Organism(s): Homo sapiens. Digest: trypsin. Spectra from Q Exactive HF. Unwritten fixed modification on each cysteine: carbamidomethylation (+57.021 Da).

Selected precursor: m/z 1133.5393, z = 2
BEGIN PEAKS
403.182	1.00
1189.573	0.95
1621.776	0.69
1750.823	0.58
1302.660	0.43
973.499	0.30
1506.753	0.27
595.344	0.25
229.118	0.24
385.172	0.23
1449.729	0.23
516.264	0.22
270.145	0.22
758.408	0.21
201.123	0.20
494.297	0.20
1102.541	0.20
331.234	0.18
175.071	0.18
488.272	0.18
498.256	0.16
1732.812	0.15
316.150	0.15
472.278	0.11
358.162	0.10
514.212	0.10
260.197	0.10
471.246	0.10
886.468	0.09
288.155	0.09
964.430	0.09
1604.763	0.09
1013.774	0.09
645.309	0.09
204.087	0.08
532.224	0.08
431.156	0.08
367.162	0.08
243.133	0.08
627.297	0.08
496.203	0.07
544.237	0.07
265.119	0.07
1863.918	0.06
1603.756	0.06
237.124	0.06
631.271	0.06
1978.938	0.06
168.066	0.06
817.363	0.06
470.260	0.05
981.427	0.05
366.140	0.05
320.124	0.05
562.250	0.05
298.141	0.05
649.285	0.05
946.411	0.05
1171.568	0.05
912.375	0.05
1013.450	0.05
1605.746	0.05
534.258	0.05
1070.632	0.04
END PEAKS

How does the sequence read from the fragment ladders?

Precursor at m/z 1133.5393 and 2+, hence neutral mass 2265.064 Da.

With water plus a proton (19.018) as the starting point, the y ladder from the C-terminus reads:
y2 260.197: +241.179 = a gap that fits K + L/I (order open)
y3 331.234: +71.037 = A
y4 494.297: +163.063 = Y
y5 595.344: +101.047 = T
y6 758.408: +163.064 = Y
y7 886.468: +128.060 = Q
y8 973.499: +87.031 = S
y9 1102.541: +129.042 = E
y10 1189.573: +87.032 = S
y11 1302.660: +113.087 = L/I
y12 1449.729: +147.069 = F
y13 1506.753: +57.024 = G
y14 1621.776: +115.023 = perhaps D
y15 1750.823: +129.047 = E
y16 1863.918: +113.095 = L/I
y17 1978.938: +115.020 = D
Gap between the last y ion and the whole peptide (MH+): 287.13 = a gap that fits M + R, or T + W (order open)

The b ions, taken from the N-terminus, build up from a proton (1.007):
b2 175.071: +174.064 = perhaps S + S
b3 288.155: +113.084 = L/I
b4 403.182: +115.027 = D
b5 516.264: +113.082 = L/I
b6 645.309: +129.045 = E
b8 817.363: +172.054 = a gap that fits D + G (order open)
b9 964.430: +147.067 = F

What the steps support is (174.064 Da)LDLE(115.023 Da)GFLSESQYTYA(241.179 Da); they leave the rest open. Any L could be I.

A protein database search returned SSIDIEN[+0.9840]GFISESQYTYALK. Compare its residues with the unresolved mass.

- SS: calculated 174.064, observed 174.064
- N[+0.9840]: calculated 115.027, observed 115.023
- LK: calculated 241.179, observed 241.179
Total: 2265.069 Da calculated, 2265.064 Da from the precursor.

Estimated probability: 0.99
Identified fragments:
403.182: b4
1189.573: y10
1621.776: y14
1750.823: y15
1302.660: y11
973.499: y8
1506.753: y13
595.344: y5
229.118: internal-ID
385.172: b4-18
1449.729: y12
516.264: b5
270.145: b3-18
758.408: y6
201.123: internal-SI
494.297: y4
1102.541: y9
331.234: y3
175.071: b2
488.272: a5
498.256: b5-18
1732.812: y15-18
316.150: internal-SID
358.162: internal-DIE
260.197: y2
471.246: internal-IDIE
886.468: y7
288.155: b3
964.430: b9
1604.763: y14-18 isotope
645.309: b6
243.133: internal-IE
627.297: b6-18
265.119: internal-YT
1863.918: y16
1603.756: y14-18
237.124: internal-YT-28
1978.938: y17
817.363: b8
320.124: internal-N[+0.9840]GF
298.141: internal-SID-18
946.411: b9-18
1171.568: y10-18